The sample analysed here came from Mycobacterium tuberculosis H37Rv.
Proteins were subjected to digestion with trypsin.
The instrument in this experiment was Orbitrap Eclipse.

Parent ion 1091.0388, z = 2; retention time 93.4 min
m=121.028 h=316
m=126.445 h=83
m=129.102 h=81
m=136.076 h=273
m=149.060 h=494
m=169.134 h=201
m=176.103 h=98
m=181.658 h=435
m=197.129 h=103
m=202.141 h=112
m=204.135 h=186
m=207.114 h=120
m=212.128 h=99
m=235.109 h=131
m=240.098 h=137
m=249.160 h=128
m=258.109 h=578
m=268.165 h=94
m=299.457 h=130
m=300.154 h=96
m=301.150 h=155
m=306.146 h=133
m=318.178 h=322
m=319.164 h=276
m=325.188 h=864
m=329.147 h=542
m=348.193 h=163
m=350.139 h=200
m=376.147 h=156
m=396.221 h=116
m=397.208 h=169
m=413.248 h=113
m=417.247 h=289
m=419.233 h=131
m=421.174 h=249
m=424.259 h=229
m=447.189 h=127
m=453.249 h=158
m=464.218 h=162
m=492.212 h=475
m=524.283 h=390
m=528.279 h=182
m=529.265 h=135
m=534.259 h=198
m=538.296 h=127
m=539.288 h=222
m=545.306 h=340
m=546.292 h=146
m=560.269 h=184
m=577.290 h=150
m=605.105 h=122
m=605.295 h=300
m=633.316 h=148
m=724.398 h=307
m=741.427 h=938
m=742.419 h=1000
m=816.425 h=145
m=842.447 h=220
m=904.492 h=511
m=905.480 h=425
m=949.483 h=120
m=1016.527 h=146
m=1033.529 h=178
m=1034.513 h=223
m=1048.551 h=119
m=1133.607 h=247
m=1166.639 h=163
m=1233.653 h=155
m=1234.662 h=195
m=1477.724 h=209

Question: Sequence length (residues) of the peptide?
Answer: 20 residues.

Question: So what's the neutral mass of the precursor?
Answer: 2180.063 Da, obtained as 2 × (m/z − 1.00728).

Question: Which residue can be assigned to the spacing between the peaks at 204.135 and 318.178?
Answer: For a gap of 114.043, the match is asparagine (N), with residue mass 114.043.

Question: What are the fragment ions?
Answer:
- 129.102: y1-H2O
- 136.076: Y immonium
- 204.135: y2
- 240.098: b3-H2O
- 258.109: b3
- 301.150: y3-NH3
- 306.146: AAY internal
- 318.178: y3
- 325.188: PVQ internal
- 329.147: b4
- 348.193: AYL internal
- 417.247: y4
- 419.233: AAYL internal
- 421.174: DAAY internal
- 424.259: PVQV internal
- 464.218: a5
- 492.212: b5
- 528.279: y5-NH3
- 538.296: PVQVN internal
- 545.306: y5
- 605.295: b6
- 724.398: y7-NH3
- 741.427: y7
- 904.492: y8
- 1033.529: y9
- 1233.653: y11
- 1234.662: y11 iso1
- 1477.724: y13

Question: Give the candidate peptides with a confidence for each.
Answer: ADAAYLVDETVEYPVQVNGK
Probability correct: 0.99
Other contenders: -

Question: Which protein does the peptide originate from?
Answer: Leucine--tRNA ligase (leuS, P9WFV1), residues 900 to 919.

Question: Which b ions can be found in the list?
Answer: b3, b4, b5 and b6.